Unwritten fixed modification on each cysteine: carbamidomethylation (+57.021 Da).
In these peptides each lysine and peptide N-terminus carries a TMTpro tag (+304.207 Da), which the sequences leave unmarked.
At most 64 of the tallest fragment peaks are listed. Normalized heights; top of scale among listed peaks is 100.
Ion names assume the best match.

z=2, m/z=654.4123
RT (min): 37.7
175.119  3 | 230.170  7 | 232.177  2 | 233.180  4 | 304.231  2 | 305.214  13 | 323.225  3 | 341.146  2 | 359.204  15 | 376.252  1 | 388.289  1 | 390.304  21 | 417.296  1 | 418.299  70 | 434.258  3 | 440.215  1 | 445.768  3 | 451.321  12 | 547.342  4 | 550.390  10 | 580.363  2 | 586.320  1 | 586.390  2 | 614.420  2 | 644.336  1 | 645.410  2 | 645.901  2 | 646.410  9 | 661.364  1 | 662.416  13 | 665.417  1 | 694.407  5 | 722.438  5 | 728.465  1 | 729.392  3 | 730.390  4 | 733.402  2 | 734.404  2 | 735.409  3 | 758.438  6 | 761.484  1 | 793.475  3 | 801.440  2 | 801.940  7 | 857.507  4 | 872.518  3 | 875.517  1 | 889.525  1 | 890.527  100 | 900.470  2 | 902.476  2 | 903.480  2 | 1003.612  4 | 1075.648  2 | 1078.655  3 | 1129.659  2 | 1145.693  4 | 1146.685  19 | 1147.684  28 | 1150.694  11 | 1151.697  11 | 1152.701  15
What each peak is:
* 451.321 = y1
* 550.390 = y2
* 665.417 = y3
* 722.438 = y4
* 793.475 = y5
* 890.527 = y6
* 445.768 = y6++
* 418.299 = b1
* 586.390 = b3
* 758.438 = b5
* 857.507 = b6
* 872.518 = y6-H2O
* 390.304 = a1
* 645.410 = precursor-H2O++
* 645.901 = precursor-NH3++
* 341.146 = int. PAGD
* 440.215 = int. PAGDV
* 305.214 = cleaved tag
Shortlist:
1. IPAGDVK, 0.99
Mods: only the fixed ones | Theoretical neutral mass: 1306.8106 Da | Neutral mass: 1306.810 Da | Order not shown by the fragments: none

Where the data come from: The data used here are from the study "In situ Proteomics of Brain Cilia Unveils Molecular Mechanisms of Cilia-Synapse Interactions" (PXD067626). The sample originates from Mus musculus. Streptavidin bead enrichment of biotinylated proteins, on-bead trypsin digestion, TMTpro labelling, pooling, high-pH reversed-phase fractionation (6 or 12 fractions); nanoLC on Accucore C18 with FAIMS on Orbitrap Exploris 480 or Ascend, HCD MS2. Sample conditions: extract: streptavidin-enriched biotinylated proteins; fraction: fraction 6. Digestion of the proteins employed trypsin. Fragmentation | HCD.